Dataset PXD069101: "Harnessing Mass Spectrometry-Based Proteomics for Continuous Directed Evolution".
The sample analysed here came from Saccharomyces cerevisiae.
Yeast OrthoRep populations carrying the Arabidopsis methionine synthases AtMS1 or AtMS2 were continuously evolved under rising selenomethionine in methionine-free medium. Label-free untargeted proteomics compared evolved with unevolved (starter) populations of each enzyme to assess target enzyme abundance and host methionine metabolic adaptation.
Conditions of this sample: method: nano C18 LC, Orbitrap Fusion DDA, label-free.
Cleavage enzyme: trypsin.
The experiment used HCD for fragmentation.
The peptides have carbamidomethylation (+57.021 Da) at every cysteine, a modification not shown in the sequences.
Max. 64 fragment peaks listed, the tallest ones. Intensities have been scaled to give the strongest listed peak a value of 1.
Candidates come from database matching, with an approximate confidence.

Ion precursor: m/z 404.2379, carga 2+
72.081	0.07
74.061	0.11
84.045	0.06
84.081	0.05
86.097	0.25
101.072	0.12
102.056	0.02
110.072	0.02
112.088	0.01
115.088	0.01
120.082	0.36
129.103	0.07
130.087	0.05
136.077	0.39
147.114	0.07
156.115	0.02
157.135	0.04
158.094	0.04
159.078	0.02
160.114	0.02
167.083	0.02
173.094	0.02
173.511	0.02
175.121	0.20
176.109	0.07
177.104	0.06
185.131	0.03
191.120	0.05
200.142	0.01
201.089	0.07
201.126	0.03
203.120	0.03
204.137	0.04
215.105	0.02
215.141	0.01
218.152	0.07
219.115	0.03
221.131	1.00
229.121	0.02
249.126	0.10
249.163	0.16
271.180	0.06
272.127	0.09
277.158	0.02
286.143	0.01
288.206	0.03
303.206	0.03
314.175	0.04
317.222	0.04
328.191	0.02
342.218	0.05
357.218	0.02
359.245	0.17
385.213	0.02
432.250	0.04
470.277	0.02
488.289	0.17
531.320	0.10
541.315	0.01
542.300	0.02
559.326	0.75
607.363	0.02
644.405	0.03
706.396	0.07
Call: YIVDVAK, good / YLVEVGK, speculative
The fragments do not clearly separate these candidates.
Mods: none
Chemical formula: C38H62N8O11
Calculated mass: 806.4538 Da
Share of listed intensity explained: 27%
Bonds covered: 6 of 6
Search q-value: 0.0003
Protein match: 26S proteasome regulatory subunit 8 homolog (RPT6, Q01939)
Position in protein: 94-100
Species: Saccharomyces cerevisiae
Observed mass: 806.461 Da
Fragment ions (first sequence): immonium V (72.081), immonium K-NH3 (84.081), immonium L/I (86.097), y1-H2O (129.103), y1-NH3 (130.087), immonium Y (136.077), y1 (147.114), y2-H2O (200.142), y2-NH3 (201.126), y2 (218.152), a2 (249.163), b2 (277.158), int. DVA (286.143), int. VDV (314.175), y3 (317.222), int. IVD (328.191), int. VDVA (385.213), y4 (432.250), y5 (531.320), y6 (644.405)